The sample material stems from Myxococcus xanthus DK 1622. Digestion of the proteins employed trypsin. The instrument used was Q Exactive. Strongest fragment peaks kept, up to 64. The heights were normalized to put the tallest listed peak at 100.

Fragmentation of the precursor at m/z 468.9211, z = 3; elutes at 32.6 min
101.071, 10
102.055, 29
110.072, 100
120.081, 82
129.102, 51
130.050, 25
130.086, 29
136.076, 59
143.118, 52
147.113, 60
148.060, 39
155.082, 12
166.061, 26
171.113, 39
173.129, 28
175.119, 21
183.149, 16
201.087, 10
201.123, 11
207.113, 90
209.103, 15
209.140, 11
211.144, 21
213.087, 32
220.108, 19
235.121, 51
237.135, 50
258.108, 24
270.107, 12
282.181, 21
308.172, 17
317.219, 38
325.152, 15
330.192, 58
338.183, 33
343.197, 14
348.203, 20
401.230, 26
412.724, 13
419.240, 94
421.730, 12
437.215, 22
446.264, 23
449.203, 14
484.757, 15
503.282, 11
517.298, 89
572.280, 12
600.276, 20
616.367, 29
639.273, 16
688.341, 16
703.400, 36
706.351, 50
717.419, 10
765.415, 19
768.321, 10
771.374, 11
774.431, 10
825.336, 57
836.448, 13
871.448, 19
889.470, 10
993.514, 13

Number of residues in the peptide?
The peptide is 14 residues long.

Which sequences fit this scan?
{"HPLAPN(+0.98)GTVAEGIK": "98%"}

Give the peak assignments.
147.113 y1
317.219 y3
446.264 y4
517.298 y5
616.367 y6
717.419 y7
774.431 y8
889.470 y9
235.121 b2
348.203 b3
419.240 b4
688.341 b7
129.102 y1-H2O
130.086 y1-NH3
871.448 y9-H2O
484.757 y10-H2O²⁺
330.192 b3-H2O
401.230 b4-H2O
771.374 b8-H2O
258.108 int AEG
270.107 int PN(+0.98)G
282.181 int PLA
102.055 Imm-E
110.072 Imm-H

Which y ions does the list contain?
y1, y3, y4, y5, y6, y7, y8 and y9.

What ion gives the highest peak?
Peak m/z 110.072 -> Imm-H: the immonium ion of histidine.

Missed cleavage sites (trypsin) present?
No missed cleavages.

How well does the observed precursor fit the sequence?
The m/z calculates to 468.9209, so the error is +0.4 ppm.